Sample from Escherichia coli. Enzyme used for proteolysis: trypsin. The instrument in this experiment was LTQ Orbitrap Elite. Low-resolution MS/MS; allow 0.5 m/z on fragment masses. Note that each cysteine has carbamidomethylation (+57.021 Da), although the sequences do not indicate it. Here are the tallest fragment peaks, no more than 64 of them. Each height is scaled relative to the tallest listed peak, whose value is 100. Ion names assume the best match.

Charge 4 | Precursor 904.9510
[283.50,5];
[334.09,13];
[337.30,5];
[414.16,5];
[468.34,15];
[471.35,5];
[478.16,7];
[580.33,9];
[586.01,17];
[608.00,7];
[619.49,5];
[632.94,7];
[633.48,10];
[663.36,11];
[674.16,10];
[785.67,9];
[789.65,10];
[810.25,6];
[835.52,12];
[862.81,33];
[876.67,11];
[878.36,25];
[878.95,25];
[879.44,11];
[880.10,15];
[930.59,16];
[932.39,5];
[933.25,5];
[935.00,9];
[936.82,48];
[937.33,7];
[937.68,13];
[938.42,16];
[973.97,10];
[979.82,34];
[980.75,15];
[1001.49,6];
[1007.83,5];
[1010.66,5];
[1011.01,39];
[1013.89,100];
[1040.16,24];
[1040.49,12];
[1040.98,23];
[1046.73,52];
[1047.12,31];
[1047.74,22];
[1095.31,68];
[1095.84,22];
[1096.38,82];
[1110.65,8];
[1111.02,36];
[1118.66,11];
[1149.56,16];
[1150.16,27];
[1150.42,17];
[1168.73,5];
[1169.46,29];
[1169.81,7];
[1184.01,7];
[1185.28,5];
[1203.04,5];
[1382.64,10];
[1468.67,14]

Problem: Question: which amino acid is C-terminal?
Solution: Arginine, written R.

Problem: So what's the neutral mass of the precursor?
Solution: From (m/z − 1.00728) × 4 we get 3615.775 Da.

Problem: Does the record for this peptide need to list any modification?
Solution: No reportable modification.

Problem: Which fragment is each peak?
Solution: 930.59 is y7; 1011.01 is y16 2+; 674.16 is y16 3+; 1111.02 is y18 2+ +AE; 1184.01 is y19 2+ +F; 835.52 is y20 3+ +H; 936.82 is y23 3+ +SSE; 1095.31 is y27 3+; 1168.73 is y29 3+ +GY; 334.09 is b3 +LGY; 580.33 is b5 +FV; 810.25 is b7 +TE; 1203.04 is b20 2+; 1001.49 is y16-H2O 2+; 663.36 is b6-H2O or y11 2+; 979.82 is b17 2+ or y24 3+; 1468.67 is b13 or y24 2+

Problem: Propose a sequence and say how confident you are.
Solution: LGYFVTESSEHFAEYTPWFIKPGREDLIER (almost certain, 99%)